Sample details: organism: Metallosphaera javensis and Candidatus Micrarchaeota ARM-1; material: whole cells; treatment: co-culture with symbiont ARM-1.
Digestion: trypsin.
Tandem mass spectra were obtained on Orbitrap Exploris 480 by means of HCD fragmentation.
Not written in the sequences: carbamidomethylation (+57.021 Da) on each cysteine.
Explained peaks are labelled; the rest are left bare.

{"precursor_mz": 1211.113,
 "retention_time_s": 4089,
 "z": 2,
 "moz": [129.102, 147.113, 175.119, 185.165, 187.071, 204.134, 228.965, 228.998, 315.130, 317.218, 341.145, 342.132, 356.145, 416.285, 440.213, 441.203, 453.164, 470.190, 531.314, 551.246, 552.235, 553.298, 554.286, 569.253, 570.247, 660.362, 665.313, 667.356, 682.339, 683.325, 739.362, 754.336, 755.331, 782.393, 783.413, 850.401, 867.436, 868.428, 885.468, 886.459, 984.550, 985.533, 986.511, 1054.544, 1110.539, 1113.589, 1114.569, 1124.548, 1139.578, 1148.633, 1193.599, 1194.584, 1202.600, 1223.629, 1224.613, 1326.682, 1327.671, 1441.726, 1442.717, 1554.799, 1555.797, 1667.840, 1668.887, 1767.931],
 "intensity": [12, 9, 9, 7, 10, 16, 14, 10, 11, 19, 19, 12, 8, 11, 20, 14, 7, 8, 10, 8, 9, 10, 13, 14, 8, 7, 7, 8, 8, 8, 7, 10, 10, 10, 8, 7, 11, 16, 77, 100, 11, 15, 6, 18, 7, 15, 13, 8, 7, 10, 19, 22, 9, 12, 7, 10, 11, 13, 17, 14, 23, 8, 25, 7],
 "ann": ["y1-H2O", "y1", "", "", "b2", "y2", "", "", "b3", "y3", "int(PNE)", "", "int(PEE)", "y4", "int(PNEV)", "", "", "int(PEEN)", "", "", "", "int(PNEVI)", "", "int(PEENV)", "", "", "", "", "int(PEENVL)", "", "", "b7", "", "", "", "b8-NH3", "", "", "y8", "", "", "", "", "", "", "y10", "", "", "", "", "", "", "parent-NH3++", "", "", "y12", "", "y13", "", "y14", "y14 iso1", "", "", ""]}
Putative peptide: GEQPNEVILDNVEVPEENVLGK - 99%
Calculated mass: 2420.2071 Da
Intensity explained: 40%
Cleavages seen: 12 of 21
Neutral mass: 2420.211 Da
Stretches of unproven order: G1-E2, P4-V7, N11-V12, E13-V14, P15-N18